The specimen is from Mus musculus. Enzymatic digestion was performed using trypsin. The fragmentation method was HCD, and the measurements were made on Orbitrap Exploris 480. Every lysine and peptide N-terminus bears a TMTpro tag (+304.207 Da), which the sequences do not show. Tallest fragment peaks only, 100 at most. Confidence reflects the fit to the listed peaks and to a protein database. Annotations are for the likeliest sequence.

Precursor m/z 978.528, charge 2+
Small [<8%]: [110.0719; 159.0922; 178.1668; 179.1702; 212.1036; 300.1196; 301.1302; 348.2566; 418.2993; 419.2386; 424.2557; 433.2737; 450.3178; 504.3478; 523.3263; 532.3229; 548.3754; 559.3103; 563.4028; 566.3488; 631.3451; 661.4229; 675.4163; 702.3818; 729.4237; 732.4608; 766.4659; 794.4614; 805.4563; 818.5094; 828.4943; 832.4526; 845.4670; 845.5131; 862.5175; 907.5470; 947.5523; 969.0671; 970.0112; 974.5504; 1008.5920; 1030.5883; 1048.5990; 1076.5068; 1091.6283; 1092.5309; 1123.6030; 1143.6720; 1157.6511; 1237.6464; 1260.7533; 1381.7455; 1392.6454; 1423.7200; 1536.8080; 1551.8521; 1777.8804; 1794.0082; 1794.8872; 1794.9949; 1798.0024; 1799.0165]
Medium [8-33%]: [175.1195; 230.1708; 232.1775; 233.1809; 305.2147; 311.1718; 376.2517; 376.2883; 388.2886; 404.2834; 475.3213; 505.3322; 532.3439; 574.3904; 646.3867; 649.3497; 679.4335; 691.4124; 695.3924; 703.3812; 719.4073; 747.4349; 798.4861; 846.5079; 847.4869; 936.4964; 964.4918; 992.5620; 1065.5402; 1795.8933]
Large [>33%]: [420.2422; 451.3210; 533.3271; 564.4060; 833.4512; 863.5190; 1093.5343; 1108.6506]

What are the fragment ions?
451.3210 y1, 564.4060 y2, 679.4335 y3, 766.4659 y4, 863.5190 y5, 992.5620 y6, 1123.6030 y7, 1237.6464 y8, 1423.7200 y9, 1536.8080 y10, 420.2422 b1, 533.3271 b2, 719.4073 b3, 833.4512 b4, 964.4918 b5, 1093.5343 b6, 1392.6454 b9, 661.4229 y3-H2O, 845.5131 y5-H2O, 974.5504 y6-H2O, 1076.5068 b6-NH3, 505.3322 a2, 691.4124 a3, 805.4563 a4, 936.4964 a5, 1065.5402 a6, 970.0112 prec-NH3^2, 300.1196 internal PSD, 301.1302 internal WN, 159.0922 W immonium, 305.2147 intact tag

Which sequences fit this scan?
* DIWNMEPSDLK (firm)

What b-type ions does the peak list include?
b1, b2, b3, b4, b5, b6 and b9.